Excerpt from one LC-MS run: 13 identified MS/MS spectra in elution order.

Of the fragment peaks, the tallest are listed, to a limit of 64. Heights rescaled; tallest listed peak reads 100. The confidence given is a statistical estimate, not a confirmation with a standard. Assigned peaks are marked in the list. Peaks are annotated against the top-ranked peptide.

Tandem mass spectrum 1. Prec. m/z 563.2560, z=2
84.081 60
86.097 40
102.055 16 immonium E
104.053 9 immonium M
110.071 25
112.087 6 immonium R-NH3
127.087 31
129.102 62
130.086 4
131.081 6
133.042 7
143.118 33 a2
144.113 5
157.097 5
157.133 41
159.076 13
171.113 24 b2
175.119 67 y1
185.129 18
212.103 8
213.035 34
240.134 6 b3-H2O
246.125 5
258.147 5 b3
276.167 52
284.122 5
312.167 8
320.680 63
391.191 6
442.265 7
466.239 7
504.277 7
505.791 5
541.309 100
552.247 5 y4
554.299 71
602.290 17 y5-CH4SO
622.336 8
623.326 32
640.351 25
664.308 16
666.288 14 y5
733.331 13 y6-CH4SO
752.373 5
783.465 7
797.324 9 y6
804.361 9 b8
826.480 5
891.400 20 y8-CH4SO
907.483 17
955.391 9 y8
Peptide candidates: {"VASAMNTEM[+15.9949]R": "98%"}
Intensity explained: 24%; Measured neutral mass: 1124.497 Da; Order not fixed by the main ion series: V1-A2, T7-E8

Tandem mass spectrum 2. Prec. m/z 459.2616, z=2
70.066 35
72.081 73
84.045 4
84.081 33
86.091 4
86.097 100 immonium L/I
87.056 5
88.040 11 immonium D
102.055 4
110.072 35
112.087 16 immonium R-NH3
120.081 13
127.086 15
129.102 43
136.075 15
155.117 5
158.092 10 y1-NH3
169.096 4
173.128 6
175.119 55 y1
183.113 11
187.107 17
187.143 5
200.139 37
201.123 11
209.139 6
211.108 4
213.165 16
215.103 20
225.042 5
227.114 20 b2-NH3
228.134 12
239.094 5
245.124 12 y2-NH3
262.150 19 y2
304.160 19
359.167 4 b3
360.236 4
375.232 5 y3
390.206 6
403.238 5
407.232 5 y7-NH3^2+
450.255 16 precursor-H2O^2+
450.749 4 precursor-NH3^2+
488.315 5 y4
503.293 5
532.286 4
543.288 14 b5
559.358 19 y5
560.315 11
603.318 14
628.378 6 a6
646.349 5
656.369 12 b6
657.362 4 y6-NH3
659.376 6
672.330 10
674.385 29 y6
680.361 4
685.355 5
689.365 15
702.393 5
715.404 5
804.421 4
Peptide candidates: {"SRDALLSR": "99%"}
Intensity explained: 39%; Measured neutral mass: 916.509 Da; Order not fixed by the main ion series: S1-R2

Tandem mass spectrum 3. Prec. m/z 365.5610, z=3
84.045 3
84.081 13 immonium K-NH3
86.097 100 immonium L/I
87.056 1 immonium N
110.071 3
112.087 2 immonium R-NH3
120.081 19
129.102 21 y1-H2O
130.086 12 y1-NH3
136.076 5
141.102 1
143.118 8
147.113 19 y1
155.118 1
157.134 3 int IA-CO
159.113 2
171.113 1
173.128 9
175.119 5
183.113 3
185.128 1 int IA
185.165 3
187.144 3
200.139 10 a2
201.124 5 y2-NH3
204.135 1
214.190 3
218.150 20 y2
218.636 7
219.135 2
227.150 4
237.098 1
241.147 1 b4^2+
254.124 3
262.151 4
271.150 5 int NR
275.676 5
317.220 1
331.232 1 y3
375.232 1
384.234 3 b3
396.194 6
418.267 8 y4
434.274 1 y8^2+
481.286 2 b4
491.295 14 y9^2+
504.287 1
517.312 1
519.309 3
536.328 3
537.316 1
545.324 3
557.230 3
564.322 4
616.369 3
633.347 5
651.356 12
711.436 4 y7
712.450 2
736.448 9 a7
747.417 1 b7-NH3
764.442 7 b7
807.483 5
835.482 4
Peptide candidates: {"INRPPVSIAK": "99%"}
Intensity explained: 63%; Measured neutral mass: 1093.661 Da; Order not fixed by the main ion series: P5-V6

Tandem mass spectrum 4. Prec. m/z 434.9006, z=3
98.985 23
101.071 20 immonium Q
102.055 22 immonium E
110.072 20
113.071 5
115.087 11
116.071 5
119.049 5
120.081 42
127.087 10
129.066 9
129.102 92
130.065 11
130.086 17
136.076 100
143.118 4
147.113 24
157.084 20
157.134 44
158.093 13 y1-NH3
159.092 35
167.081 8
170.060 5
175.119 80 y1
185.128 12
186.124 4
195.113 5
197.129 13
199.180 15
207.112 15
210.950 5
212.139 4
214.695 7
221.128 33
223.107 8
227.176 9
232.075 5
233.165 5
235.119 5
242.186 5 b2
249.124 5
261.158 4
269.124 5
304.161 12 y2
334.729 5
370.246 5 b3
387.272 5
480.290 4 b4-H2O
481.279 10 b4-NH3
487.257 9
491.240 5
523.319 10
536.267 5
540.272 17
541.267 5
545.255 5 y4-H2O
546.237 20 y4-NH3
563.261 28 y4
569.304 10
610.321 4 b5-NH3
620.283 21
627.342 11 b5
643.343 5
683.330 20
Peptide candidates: {"KLQQELQMER": "99%"}
Intensity explained: 24%; Measured neutral mass: 1301.680 Da; Order not fixed by the main ion series: K1-L2, Q4-E5, Q7-M8

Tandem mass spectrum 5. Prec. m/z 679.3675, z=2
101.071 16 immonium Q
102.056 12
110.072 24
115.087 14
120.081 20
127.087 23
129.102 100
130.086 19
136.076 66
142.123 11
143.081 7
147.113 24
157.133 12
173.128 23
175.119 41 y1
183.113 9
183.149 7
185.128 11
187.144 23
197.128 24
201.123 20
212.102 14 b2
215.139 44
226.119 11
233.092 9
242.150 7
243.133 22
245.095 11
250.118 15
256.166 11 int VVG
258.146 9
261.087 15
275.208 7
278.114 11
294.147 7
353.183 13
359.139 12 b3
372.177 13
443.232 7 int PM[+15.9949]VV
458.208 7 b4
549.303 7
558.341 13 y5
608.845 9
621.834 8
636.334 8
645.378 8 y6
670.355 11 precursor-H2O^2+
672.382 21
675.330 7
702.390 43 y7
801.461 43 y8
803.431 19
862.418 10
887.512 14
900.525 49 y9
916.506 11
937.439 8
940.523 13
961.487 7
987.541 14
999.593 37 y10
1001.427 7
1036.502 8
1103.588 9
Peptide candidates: {"NPM[+15.9949]VVVGSAALQR": "99%"}
Intensity explained: 27%; Measured neutral mass: 1356.720 Da; Order not fixed by the main ion series: N1-P2, A9-Q12

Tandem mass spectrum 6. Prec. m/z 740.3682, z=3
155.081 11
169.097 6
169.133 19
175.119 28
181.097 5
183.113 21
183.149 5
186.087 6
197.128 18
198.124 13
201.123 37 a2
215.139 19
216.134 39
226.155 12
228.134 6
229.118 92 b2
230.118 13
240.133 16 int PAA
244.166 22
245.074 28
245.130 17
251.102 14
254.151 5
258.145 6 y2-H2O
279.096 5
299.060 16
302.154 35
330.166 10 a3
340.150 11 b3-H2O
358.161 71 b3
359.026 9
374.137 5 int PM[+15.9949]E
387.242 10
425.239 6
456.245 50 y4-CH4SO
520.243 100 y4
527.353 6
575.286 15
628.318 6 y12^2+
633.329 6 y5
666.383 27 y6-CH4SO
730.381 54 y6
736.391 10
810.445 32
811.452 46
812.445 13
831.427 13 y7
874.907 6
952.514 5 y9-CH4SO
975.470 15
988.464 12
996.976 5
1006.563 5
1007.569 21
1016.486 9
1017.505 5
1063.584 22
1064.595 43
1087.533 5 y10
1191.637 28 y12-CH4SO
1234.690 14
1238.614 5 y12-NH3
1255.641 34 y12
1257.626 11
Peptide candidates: {"LDEIDYSKPAAGQTPLPM[+15.9949]EK": "90%"}
Intensity explained: 46%; Measured neutral mass: 2218.083 Da; Order not fixed by the main ion series: L1-D2, I4-K8, P9-A10, A11-Q13, P17-K20

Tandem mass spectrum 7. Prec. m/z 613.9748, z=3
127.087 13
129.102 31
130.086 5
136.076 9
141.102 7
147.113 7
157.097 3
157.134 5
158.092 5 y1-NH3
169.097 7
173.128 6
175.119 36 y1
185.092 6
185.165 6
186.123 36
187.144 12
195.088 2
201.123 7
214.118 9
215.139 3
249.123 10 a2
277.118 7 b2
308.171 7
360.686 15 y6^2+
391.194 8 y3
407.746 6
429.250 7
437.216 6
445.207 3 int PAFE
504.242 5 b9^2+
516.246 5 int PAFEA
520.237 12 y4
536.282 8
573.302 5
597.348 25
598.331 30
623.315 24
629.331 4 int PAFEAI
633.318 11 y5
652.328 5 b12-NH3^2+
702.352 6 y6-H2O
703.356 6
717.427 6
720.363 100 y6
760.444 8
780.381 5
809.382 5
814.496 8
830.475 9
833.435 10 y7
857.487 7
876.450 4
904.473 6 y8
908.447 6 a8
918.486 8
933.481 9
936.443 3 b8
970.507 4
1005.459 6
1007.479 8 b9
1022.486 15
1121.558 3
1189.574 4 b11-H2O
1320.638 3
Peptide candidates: {"FESKPAFEAISLESER": "99%"}
Intensity explained: 40%; Measured neutral mass: 1838.903 Da; Order not fixed by the main ion series: F1-E2, S3-E8, S14-E15

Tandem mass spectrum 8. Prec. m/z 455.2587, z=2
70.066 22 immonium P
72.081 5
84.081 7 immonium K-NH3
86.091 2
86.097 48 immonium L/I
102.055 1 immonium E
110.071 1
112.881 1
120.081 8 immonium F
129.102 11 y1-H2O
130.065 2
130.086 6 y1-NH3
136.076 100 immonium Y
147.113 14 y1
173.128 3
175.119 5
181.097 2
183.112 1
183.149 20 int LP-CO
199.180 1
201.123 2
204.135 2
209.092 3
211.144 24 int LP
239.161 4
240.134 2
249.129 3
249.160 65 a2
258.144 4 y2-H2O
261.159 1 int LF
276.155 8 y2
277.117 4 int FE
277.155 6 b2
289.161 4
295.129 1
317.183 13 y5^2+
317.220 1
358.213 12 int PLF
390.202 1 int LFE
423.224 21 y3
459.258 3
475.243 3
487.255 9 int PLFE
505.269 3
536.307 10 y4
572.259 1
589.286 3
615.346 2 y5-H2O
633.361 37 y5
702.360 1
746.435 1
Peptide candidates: {"YLPLFEK": "99%"}
Intensity explained: 88%; Measured neutral mass: 908.503 Da; Order not fixed by the main ion series: Y1-L2

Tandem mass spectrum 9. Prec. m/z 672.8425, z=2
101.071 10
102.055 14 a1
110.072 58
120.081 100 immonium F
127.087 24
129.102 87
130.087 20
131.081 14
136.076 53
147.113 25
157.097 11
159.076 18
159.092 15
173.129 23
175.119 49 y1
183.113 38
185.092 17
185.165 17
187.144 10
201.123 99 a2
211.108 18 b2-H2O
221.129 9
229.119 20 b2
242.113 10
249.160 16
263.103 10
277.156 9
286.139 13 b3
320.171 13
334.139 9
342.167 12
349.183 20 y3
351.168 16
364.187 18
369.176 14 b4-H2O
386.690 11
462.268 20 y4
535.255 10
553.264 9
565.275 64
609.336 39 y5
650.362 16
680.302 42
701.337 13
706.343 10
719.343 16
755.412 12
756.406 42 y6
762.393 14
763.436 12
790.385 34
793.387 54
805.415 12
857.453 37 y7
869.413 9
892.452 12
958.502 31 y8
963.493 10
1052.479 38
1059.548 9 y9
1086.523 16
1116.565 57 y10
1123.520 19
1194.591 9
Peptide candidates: {"EVGTTTFFISSR": "99%"}
Intensity explained: 37%; Measured neutral mass: 1343.670 Da; Order not fixed by the main ion series: E1-V2
Further peaks fit a co-eluting peptide: RYPGGSTAFDAVIDGTTMR, 3+, precursor 672.33. Ions: 320.171 -> b2; 565.275 -> y5; 680.302 -> y6; 719.343 -> b7; 790.385 -> b8; 793.387 -> y7; 892.452 -> y8; 963.493 -> y9; 1052.479 -> b10; 1123.520 -> b11

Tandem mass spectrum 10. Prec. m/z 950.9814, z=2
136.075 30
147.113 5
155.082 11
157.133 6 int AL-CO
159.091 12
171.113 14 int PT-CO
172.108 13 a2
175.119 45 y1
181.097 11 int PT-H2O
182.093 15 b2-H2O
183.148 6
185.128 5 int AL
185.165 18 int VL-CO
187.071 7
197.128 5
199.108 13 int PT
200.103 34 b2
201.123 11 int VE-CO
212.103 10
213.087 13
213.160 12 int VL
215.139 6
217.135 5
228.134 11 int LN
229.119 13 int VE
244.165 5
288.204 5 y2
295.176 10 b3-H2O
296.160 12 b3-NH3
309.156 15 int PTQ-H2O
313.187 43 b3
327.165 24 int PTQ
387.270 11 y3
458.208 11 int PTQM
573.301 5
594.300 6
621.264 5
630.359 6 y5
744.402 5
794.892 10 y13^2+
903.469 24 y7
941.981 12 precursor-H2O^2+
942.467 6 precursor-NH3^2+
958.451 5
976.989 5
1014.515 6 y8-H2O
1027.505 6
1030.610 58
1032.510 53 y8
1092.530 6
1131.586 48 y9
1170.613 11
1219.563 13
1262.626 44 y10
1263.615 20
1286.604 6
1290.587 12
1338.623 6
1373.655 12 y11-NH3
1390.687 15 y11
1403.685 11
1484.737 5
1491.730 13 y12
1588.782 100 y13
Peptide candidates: {"QALPTQMVEC[+57.0215]LNEVLR": "99%"}
Intensity explained: 70%; Measured neutral mass: 1899.948 Da; Order not fixed by the main ion series: Q1-A2, C10-L11, N12-E13

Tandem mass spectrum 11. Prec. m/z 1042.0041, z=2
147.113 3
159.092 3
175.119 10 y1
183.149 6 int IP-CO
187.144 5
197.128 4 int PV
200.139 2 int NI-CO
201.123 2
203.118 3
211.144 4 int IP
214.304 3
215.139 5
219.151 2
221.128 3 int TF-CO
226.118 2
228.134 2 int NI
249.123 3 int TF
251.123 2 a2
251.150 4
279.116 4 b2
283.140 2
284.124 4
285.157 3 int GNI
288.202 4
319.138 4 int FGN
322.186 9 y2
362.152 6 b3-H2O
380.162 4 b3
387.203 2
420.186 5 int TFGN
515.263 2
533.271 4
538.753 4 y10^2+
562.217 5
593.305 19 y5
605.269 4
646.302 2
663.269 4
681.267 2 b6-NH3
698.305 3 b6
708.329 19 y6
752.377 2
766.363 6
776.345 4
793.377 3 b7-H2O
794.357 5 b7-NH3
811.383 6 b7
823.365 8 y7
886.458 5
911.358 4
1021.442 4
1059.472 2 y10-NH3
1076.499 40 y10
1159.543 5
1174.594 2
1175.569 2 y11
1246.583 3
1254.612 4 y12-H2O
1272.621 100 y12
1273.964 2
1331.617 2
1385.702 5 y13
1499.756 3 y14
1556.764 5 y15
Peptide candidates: {"FMTFGNIPVPGVDDAAEFR": "99%"}
Intensity explained: 74%; Measured neutral mass: 2081.994 Da; Order not fixed by the main ion series: F1-M2, P10-V12, A15-E17

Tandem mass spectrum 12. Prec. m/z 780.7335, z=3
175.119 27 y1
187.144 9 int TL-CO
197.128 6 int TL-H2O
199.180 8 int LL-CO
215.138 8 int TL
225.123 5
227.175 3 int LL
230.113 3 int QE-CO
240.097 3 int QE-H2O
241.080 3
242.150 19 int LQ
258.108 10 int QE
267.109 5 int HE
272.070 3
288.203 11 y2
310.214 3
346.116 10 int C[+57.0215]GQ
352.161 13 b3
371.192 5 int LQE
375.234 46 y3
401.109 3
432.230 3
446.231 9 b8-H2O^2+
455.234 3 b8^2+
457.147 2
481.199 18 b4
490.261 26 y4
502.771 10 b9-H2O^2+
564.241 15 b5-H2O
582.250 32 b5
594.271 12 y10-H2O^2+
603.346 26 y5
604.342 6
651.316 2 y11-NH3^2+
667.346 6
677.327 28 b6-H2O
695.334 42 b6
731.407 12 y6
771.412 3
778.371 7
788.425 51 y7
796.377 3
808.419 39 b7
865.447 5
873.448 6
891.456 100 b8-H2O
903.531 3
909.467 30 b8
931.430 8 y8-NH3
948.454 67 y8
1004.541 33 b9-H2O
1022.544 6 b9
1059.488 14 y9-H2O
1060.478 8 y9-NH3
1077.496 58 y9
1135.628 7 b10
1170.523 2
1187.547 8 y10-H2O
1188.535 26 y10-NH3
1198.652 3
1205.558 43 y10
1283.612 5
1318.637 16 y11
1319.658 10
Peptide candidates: {"DVHETLLTILQEC[+57.0215]GQLDSIR": "99%"}
Intensity explained: 92%; Measured neutral mass: 2339.179 Da; Order not fixed by the main ion series: D1-H3

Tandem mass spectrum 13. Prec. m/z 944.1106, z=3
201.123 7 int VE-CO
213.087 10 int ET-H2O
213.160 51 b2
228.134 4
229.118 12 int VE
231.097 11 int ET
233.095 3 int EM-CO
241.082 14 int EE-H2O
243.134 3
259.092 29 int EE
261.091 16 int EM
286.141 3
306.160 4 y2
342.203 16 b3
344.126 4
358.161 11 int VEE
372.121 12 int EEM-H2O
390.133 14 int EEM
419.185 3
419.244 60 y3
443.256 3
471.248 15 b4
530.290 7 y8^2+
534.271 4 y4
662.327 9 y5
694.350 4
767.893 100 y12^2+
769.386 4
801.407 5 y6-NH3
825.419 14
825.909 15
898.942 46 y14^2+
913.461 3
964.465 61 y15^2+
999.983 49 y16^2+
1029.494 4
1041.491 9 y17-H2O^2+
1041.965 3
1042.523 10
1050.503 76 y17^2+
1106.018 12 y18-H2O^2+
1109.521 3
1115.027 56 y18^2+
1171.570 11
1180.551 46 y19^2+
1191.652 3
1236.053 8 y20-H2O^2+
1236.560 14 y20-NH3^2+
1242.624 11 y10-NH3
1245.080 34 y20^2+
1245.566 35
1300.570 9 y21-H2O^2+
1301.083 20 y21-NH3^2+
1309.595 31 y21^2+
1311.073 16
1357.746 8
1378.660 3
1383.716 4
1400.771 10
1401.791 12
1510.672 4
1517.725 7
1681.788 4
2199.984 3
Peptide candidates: {"LVEEMETAMFDFQAEQIRQDLMR": "99%"}
Intensity explained: 82%; Measured neutral mass: 2829.310 Da; Order not fixed by the main ion series: L1-V2, F10-D11, F12-E15, Q16-R18, M22-R23

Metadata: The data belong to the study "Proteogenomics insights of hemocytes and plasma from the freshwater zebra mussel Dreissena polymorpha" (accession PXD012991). This sample is of Dreissena polymorpha origin. Proteolysis: trypsin. The instrument in this experiment was Q Exactive.